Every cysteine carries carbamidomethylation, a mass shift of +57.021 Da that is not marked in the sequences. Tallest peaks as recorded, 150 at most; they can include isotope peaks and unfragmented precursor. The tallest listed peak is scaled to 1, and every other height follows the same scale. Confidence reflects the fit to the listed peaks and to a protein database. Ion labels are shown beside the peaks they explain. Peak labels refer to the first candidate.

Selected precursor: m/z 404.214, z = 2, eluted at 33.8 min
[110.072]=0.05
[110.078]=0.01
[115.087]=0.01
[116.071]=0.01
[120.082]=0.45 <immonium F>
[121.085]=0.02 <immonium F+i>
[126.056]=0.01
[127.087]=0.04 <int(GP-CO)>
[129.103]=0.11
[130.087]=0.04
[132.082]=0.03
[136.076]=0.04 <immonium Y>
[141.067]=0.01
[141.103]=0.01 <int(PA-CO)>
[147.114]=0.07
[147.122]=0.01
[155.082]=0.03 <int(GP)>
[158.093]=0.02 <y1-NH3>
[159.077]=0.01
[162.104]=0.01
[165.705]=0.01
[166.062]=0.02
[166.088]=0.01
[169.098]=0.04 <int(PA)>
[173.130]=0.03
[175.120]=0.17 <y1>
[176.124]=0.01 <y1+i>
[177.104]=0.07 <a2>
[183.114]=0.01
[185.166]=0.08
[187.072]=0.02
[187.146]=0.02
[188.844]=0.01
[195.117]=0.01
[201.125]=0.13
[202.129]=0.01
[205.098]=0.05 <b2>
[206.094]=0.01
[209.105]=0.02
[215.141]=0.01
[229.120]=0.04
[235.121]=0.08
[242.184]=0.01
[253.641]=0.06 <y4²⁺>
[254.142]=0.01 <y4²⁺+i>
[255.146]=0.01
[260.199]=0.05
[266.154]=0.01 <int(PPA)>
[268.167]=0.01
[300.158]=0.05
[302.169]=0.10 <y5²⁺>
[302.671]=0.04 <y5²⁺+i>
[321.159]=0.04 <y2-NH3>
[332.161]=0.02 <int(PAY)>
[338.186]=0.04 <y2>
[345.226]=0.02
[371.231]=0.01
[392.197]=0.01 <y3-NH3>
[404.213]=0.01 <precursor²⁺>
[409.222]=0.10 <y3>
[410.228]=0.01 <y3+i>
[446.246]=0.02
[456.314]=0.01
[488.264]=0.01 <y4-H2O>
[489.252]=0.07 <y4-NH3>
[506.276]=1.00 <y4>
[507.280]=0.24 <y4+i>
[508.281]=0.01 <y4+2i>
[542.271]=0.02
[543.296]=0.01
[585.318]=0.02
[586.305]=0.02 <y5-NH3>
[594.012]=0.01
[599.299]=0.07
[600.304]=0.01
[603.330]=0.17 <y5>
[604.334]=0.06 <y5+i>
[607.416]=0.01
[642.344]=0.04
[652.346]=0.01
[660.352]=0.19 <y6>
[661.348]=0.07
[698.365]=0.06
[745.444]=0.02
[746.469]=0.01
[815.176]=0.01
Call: FGPPAYR
Confidence: 99%
Formula: C39H54N10O9; Backbone bonds with an ion: 6 of 6; Protein match: Mitochondrial-processing peptidase subunit alpha (PMPCA, Q10713); Residues: 25-31; Neutral mass: 806.413 Da; Order not shown by the fragments: none

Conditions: The specimen is from Homo sapiens. The protein sample was treated with trypsin for digestion. The spectra were recorded with HCD fragmentation.